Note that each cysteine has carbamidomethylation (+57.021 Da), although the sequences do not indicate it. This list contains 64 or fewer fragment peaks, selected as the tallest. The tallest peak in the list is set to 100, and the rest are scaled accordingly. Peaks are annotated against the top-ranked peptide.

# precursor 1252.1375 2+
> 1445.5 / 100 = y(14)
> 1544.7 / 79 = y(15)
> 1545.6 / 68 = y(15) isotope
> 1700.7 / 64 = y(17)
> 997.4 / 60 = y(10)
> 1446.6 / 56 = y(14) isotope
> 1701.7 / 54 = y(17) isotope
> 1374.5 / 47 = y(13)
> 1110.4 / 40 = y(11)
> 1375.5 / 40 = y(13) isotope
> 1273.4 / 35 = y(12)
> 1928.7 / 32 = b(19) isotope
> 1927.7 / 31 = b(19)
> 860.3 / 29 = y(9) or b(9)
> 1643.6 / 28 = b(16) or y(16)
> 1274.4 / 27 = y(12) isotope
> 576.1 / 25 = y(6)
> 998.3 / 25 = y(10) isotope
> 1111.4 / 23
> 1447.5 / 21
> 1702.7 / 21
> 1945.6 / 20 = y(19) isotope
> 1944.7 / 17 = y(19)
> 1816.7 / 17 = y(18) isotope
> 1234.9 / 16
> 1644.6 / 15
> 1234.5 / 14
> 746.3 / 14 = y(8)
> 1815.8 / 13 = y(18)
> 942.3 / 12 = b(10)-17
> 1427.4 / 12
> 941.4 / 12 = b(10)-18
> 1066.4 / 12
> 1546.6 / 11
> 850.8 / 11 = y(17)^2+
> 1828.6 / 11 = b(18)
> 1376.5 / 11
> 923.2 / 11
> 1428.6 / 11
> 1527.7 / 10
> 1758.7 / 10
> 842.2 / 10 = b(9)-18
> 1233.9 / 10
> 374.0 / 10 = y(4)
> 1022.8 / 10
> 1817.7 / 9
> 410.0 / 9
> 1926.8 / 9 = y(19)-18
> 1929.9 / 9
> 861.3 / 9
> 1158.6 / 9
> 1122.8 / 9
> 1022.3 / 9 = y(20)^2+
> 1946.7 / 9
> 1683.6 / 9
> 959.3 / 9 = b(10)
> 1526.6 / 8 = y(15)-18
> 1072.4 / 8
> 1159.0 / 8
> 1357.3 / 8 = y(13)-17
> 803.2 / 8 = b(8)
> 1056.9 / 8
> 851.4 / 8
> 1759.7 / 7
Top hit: STALSVEDGVVATYIHNAVSDGLGK [very high, 99%]
Modified residues: none; Matched intensity: 76%; Bond coverage: 14 of 24; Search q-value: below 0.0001; Precursor neutral mass: 2502.260 Da

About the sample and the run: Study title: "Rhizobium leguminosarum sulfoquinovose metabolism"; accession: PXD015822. Taxon: Rhizobium cf. leguminosarum. Sample details: material: whole cell lysate; treatment: sulfoquinovose. Cleavage enzyme: trypsin. Setup: LTQ Orbitrap Elite, CID. Fragments were measured at unit resolution, so match them within 0.5 m/z.